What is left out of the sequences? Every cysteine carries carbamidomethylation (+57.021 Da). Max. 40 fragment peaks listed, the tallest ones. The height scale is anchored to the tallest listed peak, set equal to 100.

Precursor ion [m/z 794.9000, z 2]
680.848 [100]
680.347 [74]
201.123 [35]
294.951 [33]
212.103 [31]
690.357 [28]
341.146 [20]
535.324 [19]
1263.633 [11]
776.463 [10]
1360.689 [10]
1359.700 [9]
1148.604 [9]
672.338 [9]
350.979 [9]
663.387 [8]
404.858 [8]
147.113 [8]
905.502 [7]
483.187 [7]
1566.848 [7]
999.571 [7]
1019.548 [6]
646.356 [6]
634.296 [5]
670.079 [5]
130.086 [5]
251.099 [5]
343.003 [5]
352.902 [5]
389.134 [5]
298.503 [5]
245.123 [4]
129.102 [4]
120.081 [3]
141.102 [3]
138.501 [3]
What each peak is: y1 +K 147.113, y4 +FQI 535.324, y5 +Q 663.387, y6 +L 776.463, y7 +E 905.502, y8 +N 1019.548, y9 +E 1148.604, y10 +N(deam) 1263.633, y11 +P 1360.689, y11(2+) 680.848, y1-H2O 129.102, y1-NH3 130.086, y5-NH3 646.356, y11-NH3(2+) 672.338, a2 201.123, F immonium 120.081
Hits:
* DIPN(deam)ENELQFQIK [0.60]
* DIPNENELQFQIK picked at isotope +1 [0.30]
Protein: AP-2 complex subunit beta (AP2B1, P63010) | Residues: 843-855 | Precursor neutral mass: 1587.785 Da

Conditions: This sample is of Homo sapiens origin. Enzyme: trypsin. The fragmentation method was HCD.